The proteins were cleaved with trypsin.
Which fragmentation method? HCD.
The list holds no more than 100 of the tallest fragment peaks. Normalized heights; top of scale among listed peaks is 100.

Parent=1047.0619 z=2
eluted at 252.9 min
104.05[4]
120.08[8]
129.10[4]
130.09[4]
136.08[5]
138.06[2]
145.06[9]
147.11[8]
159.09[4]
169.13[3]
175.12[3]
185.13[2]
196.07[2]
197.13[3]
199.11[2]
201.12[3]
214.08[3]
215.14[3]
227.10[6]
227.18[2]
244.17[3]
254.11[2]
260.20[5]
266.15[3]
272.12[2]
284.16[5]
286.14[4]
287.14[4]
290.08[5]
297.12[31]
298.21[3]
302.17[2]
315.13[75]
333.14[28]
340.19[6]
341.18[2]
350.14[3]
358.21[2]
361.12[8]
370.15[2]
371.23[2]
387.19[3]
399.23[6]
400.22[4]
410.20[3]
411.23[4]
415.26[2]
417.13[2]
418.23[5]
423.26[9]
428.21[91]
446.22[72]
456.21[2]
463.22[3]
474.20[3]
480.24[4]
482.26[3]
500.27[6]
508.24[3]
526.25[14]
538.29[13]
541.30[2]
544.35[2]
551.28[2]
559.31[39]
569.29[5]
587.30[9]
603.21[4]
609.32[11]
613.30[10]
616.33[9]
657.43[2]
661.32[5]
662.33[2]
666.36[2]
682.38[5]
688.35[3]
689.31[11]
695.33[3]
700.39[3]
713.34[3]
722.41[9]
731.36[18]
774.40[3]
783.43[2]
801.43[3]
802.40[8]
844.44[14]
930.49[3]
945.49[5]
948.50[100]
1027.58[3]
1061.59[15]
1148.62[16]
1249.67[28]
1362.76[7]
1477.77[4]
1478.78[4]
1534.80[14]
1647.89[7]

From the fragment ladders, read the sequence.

The precursor m/z of 1047.0619 at charge 2+ translates to a neutral mass of 2092.109 Da.

Reading from the C-terminal end, the y series starts at water plus a proton (19.018):
y1 147.11: +128.09 = K
y2 260.20: +113.09 = L/I
y3 423.26: +163.06 = Y
y4 538.29: +115.03 = D
y5 609.32: +71.03 = A
y6 722.41: +113.09 = L/I
y8 948.50: +226.09 = maybe E + P; order not shown
y9 1061.59: +113.09 = L/I
y10 1148.62: +87.03 = S
y11 1249.67: +101.05 = T
y12 1362.76: +113.09 = L/I
y13 1477.77: +115.01 = D
y14 1534.80: +57.03 = G
y15 1647.89: +113.09 = L/I
Final y -> MH+: 445.23 = a gap (residues unknown)

With a proton (1.007) as the starting point, the b ladder from the N-terminus reads:
b(n) 145.06: +144.05 = maybe G + S; order not shown
b(n) 333.14: +188.08 = maybe G + M, or S + T; order not shown
b(n) 446.22: +113.08 = L/I
b(n) 559.31: +113.09 = L/I
b(n) 616.33: +57.02 = G
b(n) 731.36: +115.03 = D
b(n) 844.44: +113.08 = L/I
b(n) 945.49: +101.05 = T

Partial sequence: [144.05][188.08]LLGDLTSL[226.09]LADYLK. Each L may be isoleucine.

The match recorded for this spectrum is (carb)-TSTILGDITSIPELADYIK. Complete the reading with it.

- (carb)-T: calculated 144.053, observed 144.05
- ST: calculated 188.080, observed 188.08
- PE: calculated 226.095, observed 226.09
Total: 2092.094 Da calculated, 2092.109 Da from the precursor.

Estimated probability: 0.99
Marked peaks:
- 129.10: y1-H2O
- 130.09: y1-NH3
- 136.08: imm(Y)
- 145.06: b1
- 147.11: y1
- 185.13: int(LA)
- 197.13: int(TI-H2O)
- 199.11: int(PE-CO)
- 201.12: int(SI)
- 214.08: b2-H2O
- 215.14: int(TI)
- 227.10: int(PE)
- 227.18: int(IL)
- 260.20: y2
- 284.16: int(STI-H2O)
- 286.14: int(LGD)
- 302.17: int(STI)
- 315.13: b3-H2O
- 333.14: b3
- 350.14: int(ADY)
- 387.19: int(GDIT)
- 399.23: int(ILGD)
- 411.23: int(PELA)
- 415.26: int(STIL)
- 418.23: a4
- 423.26: y3
- 428.21: b4-H2O
- 446.22: b4
- 463.22: int(LADY)
- 526.25: int(PELAD)
- 538.29: y4
- 541.30: b5-H2O
- 559.31: b5
- 609.32: y5
- 616.33: b6
- 689.31: int(PELADY)
- 713.34: b7-H2O
- 722.41: y6
- 731.36: b7
- 844.44: b8
- 930.49: y8-H2O
- 945.49: b9
- 948.50: y8
- 1061.59: y9
- 1148.62: y10
- 1249.67: y11
- 1362.76: y12
- 1477.77: y13
- 1478.78: y13 iso1
- 1534.80: y14
- 1647.89: y15